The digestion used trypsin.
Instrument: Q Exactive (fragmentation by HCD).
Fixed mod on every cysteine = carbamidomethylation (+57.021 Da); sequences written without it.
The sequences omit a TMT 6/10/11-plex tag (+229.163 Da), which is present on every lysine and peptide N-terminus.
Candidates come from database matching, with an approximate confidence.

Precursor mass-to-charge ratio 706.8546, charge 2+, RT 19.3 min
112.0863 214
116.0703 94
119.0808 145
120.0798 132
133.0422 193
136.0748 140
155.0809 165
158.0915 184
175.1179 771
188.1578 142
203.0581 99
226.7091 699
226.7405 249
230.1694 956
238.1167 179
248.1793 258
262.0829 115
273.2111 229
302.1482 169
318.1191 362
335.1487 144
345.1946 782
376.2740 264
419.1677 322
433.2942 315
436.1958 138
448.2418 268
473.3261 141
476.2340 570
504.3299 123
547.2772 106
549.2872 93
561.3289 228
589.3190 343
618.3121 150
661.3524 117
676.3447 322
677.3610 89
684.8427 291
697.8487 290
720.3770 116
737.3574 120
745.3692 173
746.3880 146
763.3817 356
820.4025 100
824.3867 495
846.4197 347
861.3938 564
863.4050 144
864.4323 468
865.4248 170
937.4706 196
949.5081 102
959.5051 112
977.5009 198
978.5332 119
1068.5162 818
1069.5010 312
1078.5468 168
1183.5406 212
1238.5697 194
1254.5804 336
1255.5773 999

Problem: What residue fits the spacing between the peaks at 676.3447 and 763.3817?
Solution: For a gap of 87.0370, the match is serine (S), with residue mass 87.0320.

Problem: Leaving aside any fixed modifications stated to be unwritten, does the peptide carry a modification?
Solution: The answer is no.

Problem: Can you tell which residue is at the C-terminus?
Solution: Arginine (R).

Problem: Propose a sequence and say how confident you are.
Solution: DMISSTLTCR
Conf.: very high, 99%

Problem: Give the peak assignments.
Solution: 112.0863 [immonium R-NH3], 133.0422 [immonium C(cam)], 158.0915 [y1-NH3+], 175.1179 [y1+], 230.1694 [intact tag], 262.0829 [int(TC)], 318.1191 [y2-NH3+], 335.1487 [y2+], 345.1946 [b1+], 419.1677 [y3-NH3+], 436.1958 [y3+], 448.2418 [a2+], 476.2340 [b2+], 549.2872 [y4+], 561.3289 [a3+], 589.3190 [b3+], 676.3447 [b4+], 697.8487 [precursor-H2O++], 737.3574 [y6+], 745.3692 [b5-H2O+], 763.3817 [b5+], 824.3867 [y7+], 846.4197 [b6-H2O+], 864.4323 [b6+], 865.4248 [b6+ M+1], 937.4706 [y8+], 949.5081 [a7+], 959.5051 [b7-H2O+], 977.5009 [b7+], 1068.5162 [y9+], 1078.5468 [b8+], 1238.5697 [b9+]

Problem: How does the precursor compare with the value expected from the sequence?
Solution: Taking 706.8574 as the calculated m/z, the error equals -3.9 ppm.

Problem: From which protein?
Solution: Glucose-6-phosphate 1-dehydrogenase 1, chloroplastic (G6PD1, Q43727), residues 141 to 150 (not unique: other genes encoding it, 4).

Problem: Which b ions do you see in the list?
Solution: b1, b2, b3, b4, b5, b6, b7, b8 and b9.

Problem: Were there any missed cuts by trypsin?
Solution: No.